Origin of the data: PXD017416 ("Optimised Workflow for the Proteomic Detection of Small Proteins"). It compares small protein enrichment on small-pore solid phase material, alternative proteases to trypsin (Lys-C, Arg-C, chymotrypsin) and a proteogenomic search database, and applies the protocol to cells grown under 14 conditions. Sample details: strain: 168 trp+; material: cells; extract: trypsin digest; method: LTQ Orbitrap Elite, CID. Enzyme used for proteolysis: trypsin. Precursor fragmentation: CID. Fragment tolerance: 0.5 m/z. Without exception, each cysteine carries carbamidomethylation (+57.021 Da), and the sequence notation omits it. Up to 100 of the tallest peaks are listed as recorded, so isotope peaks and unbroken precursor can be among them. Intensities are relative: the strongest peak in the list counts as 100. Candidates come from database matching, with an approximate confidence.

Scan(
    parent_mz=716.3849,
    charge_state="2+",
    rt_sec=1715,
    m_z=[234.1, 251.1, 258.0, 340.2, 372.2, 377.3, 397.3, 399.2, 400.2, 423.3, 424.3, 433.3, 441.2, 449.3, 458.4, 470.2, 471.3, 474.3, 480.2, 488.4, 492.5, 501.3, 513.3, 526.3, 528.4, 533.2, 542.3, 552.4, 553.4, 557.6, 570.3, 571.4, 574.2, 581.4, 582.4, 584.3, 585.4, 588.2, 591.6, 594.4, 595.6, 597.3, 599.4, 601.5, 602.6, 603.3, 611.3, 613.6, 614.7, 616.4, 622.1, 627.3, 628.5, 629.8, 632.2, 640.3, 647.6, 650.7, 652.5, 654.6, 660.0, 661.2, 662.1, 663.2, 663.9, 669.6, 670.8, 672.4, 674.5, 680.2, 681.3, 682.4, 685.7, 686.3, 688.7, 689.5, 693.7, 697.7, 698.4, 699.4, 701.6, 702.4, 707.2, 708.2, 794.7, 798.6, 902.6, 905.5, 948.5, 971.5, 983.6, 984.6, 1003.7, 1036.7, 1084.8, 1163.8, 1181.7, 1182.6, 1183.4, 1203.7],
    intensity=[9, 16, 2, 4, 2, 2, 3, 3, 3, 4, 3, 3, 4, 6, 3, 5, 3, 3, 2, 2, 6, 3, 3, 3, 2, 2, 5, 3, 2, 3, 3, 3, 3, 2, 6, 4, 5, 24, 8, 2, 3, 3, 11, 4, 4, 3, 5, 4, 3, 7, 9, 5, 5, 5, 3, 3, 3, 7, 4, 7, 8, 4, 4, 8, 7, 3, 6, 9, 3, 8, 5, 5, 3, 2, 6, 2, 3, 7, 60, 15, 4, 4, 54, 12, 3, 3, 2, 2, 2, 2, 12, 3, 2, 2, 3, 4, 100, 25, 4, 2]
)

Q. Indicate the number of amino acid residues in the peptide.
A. 14 amino acid residues.

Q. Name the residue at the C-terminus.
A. Lysine (K).

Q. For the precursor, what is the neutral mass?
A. 1430.755 Da, obtained as 2 × (m/z − 1.00728).

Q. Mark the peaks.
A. 501.3 y4; 588.2 y5; 983.6 y10; 1181.7 y12; 660.0 y13++; 251.1 b2; 449.3 b4; 627.3 y6-H2O; 234.1 b2-NH3; 528.4 b5-H2O; 599.4 b6-H2O; 707.2 p-H2O++; 984.6 y10 iso1; 1182.6 y12 iso1

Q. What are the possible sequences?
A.
#1 LHPTPALGGSPQEK, probability 99%

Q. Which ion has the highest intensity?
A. The ion observed at m/z 1181.7 is y12. It represents the last 12 residues (PTPALGGSPQEK), charge 1+.

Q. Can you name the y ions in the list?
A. y4, y5, y10, y12 and y13.